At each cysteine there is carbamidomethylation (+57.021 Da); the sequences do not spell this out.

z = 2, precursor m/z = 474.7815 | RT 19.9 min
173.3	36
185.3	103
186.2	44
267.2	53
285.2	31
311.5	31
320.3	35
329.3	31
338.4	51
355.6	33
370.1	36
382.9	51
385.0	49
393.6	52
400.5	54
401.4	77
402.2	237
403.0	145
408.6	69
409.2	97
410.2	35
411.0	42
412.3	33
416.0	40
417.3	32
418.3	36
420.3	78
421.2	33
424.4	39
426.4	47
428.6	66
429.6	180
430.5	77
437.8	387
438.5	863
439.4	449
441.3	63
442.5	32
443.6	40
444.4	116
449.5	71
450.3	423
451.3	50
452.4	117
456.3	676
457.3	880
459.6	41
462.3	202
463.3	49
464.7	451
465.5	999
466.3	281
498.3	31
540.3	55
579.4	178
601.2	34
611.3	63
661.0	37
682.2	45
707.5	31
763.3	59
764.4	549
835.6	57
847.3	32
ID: IAGQVAAANK[+6.0201]
Assignment confidence: 0.99
Chemical formula: C34[13C]6H71N13O13; Calculated monoisotopic mass: 947.5496 Da; Precursor mass error: -1.2 ppm; Bond coverage: 6 of 9; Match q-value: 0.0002; Taxon: Mus musculus; Observed mass: 947.548 Da; Residues whose order the peaks leave open: I1-A2, V5-A6, N9-K10
Labelled peaks:
465.5  precursor-H2O^2
764.4  y8
462.3  y5-H2O
579.4  y6
452.4  b5-NH3
185.3  b2
409.2  y4
611.3  b7
540.3  b6
267.2  y2
338.4  y3
370.1  b4
410.2  y4 isotope
707.5  y7

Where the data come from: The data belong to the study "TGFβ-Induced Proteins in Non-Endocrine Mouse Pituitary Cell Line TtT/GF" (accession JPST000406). Organism(s): Mus musculus. The study asks which proteins are induced by TGFβ in the mouse pituitary cell line TtT/GF, which has folliculostellate and pericyte-like properties. SILAC was used: vehicle-treated cells in light medium were mixed with heavy-labelled cells treated with TGFβ or with the TGFβ receptor I inhibitor SB431542, in three experiments, with fractionated samples measured twice. The sample: strain: TtT/GF; material: cultured cells; silac mix: vehicle (light) and SB431542 TGFβ receptor I inhibitor (heavy); fraction: fraction 22. The proteins were cleaved with trypsin. What were the spectra measured on? LTQ Orbitrap. MS2 resolution: low (0.5 m/z tolerance).